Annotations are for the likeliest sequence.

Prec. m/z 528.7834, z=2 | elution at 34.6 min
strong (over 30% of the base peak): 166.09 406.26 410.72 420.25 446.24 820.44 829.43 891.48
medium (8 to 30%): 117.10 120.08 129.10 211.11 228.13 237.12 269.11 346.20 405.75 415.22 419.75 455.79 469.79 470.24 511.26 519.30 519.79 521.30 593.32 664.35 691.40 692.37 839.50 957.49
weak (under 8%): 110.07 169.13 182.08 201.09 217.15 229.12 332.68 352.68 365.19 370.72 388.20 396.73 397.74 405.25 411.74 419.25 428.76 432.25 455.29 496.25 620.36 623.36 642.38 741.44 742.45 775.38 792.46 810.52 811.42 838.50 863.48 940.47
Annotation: 166.09 y1 +F, 237.12 y2 +A, 692.37 y6, 829.43 y7 +H, 415.22 y7++, 957.49 y8 +Q, 228.13 b2 +VQ, 365.19 b3 +H, 521.30 b4 +R, 620.36 b5 +V, 691.40 b6 +A, 346.20 b6++, 820.44 b7 +E, 410.72 b7++, 891.48 b8 +A, 446.24 b8++, 811.42 y7-H2O, 940.47 y8-NH3, 470.24 y8-H2O++, 211.11 b2-NH3, 863.48 a8, 201.09 internal AE, 110.07 Imm-H, 120.08 Imm-F
Candidates, best first:
#1 VQHRVAEAF (very strong, 99%)
Modifications: none
Elemental formula: C47H73N15O13
Monoisotopic mass: 1055.5512 Da
Explained intensity: 53%
Cleavages seen: 8 of 8
Protein match: Hyaluronidase-1 (HYAL1, Q12794)
Protein positions: 262-270
Protein's organism: Homo sapiens
Stretches of unproven order: none

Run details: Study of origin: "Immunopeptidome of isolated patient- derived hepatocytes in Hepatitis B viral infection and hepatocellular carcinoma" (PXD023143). The origin of the sample is Homo sapiens. Sample conditions: extract: HLA-I bound peptides (immunoprecipitation). No protease digestion was performed before the peptides were measured. MS instrument: Orbitrap Fusion Lumos | fragmentation: HCD.